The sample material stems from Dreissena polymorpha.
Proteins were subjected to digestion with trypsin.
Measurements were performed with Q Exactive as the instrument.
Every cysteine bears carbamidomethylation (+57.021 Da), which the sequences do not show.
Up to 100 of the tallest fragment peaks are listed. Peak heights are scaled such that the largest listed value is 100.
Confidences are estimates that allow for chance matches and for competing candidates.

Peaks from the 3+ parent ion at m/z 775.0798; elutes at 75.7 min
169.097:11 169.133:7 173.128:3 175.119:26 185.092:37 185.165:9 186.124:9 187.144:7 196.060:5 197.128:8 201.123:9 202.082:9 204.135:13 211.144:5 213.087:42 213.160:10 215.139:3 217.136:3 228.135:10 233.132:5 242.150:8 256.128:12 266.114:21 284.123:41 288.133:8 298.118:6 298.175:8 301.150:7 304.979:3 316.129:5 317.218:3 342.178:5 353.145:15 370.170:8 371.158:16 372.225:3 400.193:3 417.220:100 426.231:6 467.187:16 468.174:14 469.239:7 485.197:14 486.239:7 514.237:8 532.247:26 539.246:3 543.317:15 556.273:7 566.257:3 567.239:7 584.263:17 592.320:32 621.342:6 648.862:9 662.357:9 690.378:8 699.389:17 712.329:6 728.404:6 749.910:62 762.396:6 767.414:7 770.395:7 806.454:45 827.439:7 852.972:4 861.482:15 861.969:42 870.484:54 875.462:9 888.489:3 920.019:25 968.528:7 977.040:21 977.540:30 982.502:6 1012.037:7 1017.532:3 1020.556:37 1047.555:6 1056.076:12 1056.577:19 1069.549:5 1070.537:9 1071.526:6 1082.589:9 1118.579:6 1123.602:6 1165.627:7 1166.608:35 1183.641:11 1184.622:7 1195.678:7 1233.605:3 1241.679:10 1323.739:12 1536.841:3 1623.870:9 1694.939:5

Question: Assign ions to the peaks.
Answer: {"175.119": "y1 +R", "417.220": "y3 +NQ", "532.247": "y4 +N[Deamidated]", "1183.641": "y9", "592.320": "y9(2+)", "648.862": "y10(2+) +I", "699.389": "y11(2+) +T", "749.910": "y12(2+) +T", "806.454": "y13(2+) +I", "870.484": "y14(2+) +Q", "920.019": "y15(2+) +V", "977.040": "y16(2+) +N", "1020.556": "y17(2+) +S", "1056.076": "y18(2+) +A", "213.087": "b2 +DP", "284.123": "b3 +A", "371.158": "b4 +S", "485.197": "b5 +N", "584.263": "b6 +V", "712.329": "b7 +Q", "400.193": "y3-NH3", "514.237": "y4-H2O", "770.395": "y6-NH3", "1069.549": "y8-NH3", "1166.608": "y9-NH3", "690.378": "y11-H2O(2+)", "861.482": "y14-H2O(2+)", "861.969": "y14-NH3(2+)", "968.528": "y16-NH3(2+)", "1012.037": "y17-NH3(2+)", "1047.555": "y18-NH3(2+)", "266.114": "b3-H2O", "353.145": "b4-H2O", "467.187": "b5-H2O", "468.174": "b5-NH3", "566.257": "b6-H2O", "567.239": "b6-NH3", "185.092": "a2", "256.128": "a3", "556.273": "a6", "169.097": "int PA", "185.165": "int IV-CO", "187.144": "int IT-CO", "197.128": "int IT-H2O", "202.082": "int SN", "211.144": "int IP", "213.160": "int IV", "215.139": "int IT", "228.135": "int VQ", "242.150": "int QI", "301.150": "int SNV", "342.178": "int NVQ", "370.170": "int PASN", "469.239": "int PASNV", "977.540": "y16(2+) 13C", "1056.577": "y18(2+) 13C"}

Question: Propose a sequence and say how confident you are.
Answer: DPASNVQITTIPWIVRN[Deamidated]NQR
Assignment confidence: fairly high